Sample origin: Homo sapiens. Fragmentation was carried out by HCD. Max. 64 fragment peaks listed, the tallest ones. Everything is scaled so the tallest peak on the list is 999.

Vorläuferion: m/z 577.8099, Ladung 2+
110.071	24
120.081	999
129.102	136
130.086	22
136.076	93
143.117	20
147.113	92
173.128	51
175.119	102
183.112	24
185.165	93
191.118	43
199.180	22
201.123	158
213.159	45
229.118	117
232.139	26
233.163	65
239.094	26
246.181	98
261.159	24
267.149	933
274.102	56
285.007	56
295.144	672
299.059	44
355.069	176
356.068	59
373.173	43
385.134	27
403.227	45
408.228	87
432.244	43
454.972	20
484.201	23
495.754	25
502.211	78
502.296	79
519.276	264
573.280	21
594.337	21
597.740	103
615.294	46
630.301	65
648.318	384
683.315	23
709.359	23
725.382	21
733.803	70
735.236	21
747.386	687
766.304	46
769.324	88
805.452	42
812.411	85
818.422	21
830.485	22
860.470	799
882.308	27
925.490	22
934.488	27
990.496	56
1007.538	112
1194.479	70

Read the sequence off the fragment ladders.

With m/z 577.8099 and charge 2+, the precursor has a neutral mass of 1153.605 Da.

The y ions, taken from the C-terminus, build up from water plus a proton (19.018):
y1 147.113: +128.095 = K
y2 246.181: +99.068 = V
y(n) 432.244: +186.063 = a gap that may be W, or A + D, or E + G (this step gives no order)
y(n) 519.276: +87.032 = S
y(n) 648.318: +129.042 = E
y(n) 747.386: +99.068 = V
y(n) 860.470: +113.084 = L/I
y(n) 1007.538: +147.068 = F
The gap from the last y ion to the whole peptide (MH+) is 147.07, which corresponds to F

b ladder, read from the N-terminal end, beginning with a proton (1.007):
b2 295.144: +294.137 = possibly F + F
b3 408.228: +113.084 = L/I

That gives FFLVES(186.063 Da)VK; these steps do not settle the rest. L is written for L/I.

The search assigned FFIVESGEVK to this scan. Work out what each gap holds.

186.063: GE, 186.064 by calculation
The whole peptide comes to 1153.602 Da, against 1153.605 measured.

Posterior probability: 99%
Assignments:
120.081: imm(F)
129.102: y1-H2O
130.086: y1-NH3
147.113: y1
185.165: IV-CO internal
201.123: VE-CO internal
213.159: IV internal
229.118: VE internal
233.163: FI-CO internal
246.181: y2
261.159: FI internal
267.149: a2
274.102: ESG internal
295.144: b2
373.173: VESG internal
408.228: b3
432.244: y4
519.276: y5
630.301: y6-H2O
648.318: y6
747.386: y7
860.470: y8
990.496: b9-H2O
1007.538: y9